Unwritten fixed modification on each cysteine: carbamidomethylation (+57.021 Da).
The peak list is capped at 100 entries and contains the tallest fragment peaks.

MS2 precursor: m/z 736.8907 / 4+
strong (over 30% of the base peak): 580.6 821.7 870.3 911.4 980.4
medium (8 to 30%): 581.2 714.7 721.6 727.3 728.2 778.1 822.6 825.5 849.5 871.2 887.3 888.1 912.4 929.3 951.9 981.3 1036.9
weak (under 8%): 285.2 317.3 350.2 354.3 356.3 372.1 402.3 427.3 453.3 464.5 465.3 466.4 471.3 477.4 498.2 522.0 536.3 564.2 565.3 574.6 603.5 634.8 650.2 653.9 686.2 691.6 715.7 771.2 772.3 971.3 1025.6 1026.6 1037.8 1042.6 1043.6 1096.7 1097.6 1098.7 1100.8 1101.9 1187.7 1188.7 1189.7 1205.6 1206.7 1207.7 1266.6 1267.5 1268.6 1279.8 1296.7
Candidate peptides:
1) NVASVCLQIGYPTVASVPHSIIN(deam)GYKR [strong, 95%]
PTMs: deamidation on N23
Theoretical neutral mass: 2943.5277 Da
Error: +2.0 ppm
Bonds covered: 9 of 26
Measured neutral mass: 2943.534 Da
Assigned peaks: y25^3 at 911.4, y16^2 at 870.3, y15^2 or b16-H2O^2 at 821.7, y16^3 at 580.6, y18^2 at 980.4, y22^3 at 825.5, b7-NH3 at 727.3, y13^2 at 721.6, y17^2 at 951.9, y19^2 at 1036.9, b18^2 at 929.3, b10 at 1042.6, y21^3 at 772.3, b10 M+1 at 1043.6, b11 at 1205.6, b10-NH3 at 1025.6, b11 M+1 at 1206.7, b5-H2O at 453.3, b5 at 471.3

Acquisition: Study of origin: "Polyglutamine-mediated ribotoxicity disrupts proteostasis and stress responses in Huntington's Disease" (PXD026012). Species in the dataset: Homo sapiens and Mus musculus. The study asks how polyglutamine-expanded huntingtin disrupts translation, leading to ribosome pausing, collisions and eIF5A depletion in Huntington's disease models. Proteomics was done on isolated polysomes, including RNase-digested polysomes, and on detergent-resistant aggregate fractions from HD mouse brain and cultured cells. Sample details: method: CID, ion trap MS/MS peak list (MaxQuant). The proteins had been digested by trypsin. The fragment scans are low resolution (about ±0.5 m/z).